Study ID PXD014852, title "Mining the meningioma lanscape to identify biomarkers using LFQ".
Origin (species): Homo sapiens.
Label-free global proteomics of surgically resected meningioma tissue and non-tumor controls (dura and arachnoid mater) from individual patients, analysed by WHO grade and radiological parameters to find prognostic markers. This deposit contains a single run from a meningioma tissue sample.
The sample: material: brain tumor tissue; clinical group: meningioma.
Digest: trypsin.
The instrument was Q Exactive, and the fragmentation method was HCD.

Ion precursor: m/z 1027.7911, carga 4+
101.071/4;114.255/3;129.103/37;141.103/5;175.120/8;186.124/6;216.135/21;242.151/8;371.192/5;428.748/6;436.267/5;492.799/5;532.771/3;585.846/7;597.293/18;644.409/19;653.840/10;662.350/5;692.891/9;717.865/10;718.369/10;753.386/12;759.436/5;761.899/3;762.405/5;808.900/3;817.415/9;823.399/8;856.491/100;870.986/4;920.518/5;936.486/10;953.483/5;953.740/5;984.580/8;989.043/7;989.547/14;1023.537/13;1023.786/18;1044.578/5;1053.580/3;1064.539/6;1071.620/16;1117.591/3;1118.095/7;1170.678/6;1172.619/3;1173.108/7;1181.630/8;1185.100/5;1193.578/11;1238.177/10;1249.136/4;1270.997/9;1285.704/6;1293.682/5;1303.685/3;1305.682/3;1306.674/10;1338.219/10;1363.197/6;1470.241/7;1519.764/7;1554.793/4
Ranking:
1. [Carbamidomethyl]-KLHEEEIQELQAQIQEQHVQIDVDVSKPDLTAALR [0.50]
2. KLH[Carbamidomethyl]EEEIQELQAQIQEQHVQIDVDVSKPDLTAALR [0.35]
Same sequence; the site is what is uncertain.
Species: Homo sapiens
Measured neutral mass: 4107.135 Da
Explained peaks under the best match: 101.071 imm(Q), 141.103 b2-H2O++, 175.120 y1+, 186.124 b1+, 216.135 internal SK, 242.151 internal IQ, 371.192 internal EIQ, 428.748 y8++, 436.267 b3+, 492.799 y9++, 532.771 b8++, 585.846 y11++, 597.293 b9++, 644.409 y6+, 653.840 b10++, 692.891 y13++, 717.865 b11++, 718.369 b11++ isotope, 753.386 b12++, 759.436 y7+, 808.900 b13-NH3++, 817.415 b13++, 823.399 b6+, 856.491 y8+, 870.986 y16++, 920.518 y17++, 936.486 b7+, 984.580 y9+, 989.043 y18++, 989.547 y18++ isotope, 1023.537 precursor-NH3++++, 1023.786 precursor-NH3++++ isotope, 1064.539 b8+, 1071.620 y10+, 1117.591 y20++, 1118.095 y20++ isotope, 1170.678 y11+, 1172.619 y21-H2O++, 1173.108 y21-NH3++, 1181.630 y21++, 1193.578 b9+, 1238.177 y22++, 1285.704 y12+, 1293.682 y23-NH3++, 1306.674 b10+